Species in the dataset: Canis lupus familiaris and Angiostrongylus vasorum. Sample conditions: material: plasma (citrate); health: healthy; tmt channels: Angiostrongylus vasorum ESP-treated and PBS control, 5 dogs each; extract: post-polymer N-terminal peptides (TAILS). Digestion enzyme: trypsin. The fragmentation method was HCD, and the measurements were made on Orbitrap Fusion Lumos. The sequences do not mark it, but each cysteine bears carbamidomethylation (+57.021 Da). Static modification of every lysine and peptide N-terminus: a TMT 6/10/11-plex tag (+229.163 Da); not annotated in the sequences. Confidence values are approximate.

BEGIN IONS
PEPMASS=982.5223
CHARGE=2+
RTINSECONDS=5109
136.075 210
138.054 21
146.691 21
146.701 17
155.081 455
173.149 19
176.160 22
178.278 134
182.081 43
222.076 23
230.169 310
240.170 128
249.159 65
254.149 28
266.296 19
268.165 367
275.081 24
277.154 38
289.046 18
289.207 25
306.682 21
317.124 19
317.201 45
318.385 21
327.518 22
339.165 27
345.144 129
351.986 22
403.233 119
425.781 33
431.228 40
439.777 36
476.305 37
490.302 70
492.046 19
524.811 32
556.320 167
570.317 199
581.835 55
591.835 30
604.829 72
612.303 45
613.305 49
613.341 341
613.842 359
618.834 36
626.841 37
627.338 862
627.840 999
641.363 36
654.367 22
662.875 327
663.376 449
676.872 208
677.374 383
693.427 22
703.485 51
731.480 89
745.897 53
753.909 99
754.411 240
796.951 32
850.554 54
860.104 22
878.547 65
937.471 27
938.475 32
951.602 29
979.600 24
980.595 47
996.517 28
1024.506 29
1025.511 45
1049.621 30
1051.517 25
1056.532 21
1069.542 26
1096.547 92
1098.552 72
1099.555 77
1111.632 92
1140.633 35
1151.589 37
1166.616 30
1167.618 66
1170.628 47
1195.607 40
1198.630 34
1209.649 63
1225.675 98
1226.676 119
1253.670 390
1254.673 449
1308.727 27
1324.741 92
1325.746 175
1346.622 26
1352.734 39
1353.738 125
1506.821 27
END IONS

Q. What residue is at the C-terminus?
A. Tyrosine, written Y.

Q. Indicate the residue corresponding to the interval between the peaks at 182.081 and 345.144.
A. The match is tyrosine (Y): gap 163.063, residue mass 163.063.

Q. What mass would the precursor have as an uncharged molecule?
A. 1963.030 Da, from (m/z − 1.00728) × 2.

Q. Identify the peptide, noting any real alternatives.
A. SGKFTCNVPGIYY
Conf.: confident, 99%
Runners-up: -

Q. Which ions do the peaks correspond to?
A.
| m/z | ion |
|---|---|
| 182.081 | y1 |
| 345.144 | y2 |
| 612.303 | y5 |
| 317.201 | b1 |
| 731.480 | b3 |
| 878.547 | b4 |
| 979.600 | b5 |
| 570.317 | b6++ |
| 1253.670 | b7 |
| 627.338 | b7++ |
| 1352.734 | b8 |
| 676.872 | b8++ |
| 1506.821 | b10 |
| 753.909 | b10++ |
| 289.207 | a1 |
| 703.485 | a3 |
| 850.554 | a4 |
| 951.602 | a5 |
| 1225.675 | a7 |
| 1324.741 | a8 |
| 254.149 | int(VPG) |
| 268.165 | int(PGI) |
| 431.228 | int(PGIY) |
| 136.075 | immonium Y |
| 230.169 | tag ion |
| 627.840 | b7++ isotope |
| 1226.676 | a7 isotope |
| 1254.673 | b7 isotope |

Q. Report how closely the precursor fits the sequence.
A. The theoretical m/z is 982.5212, which gives an error of +1.1 ppm.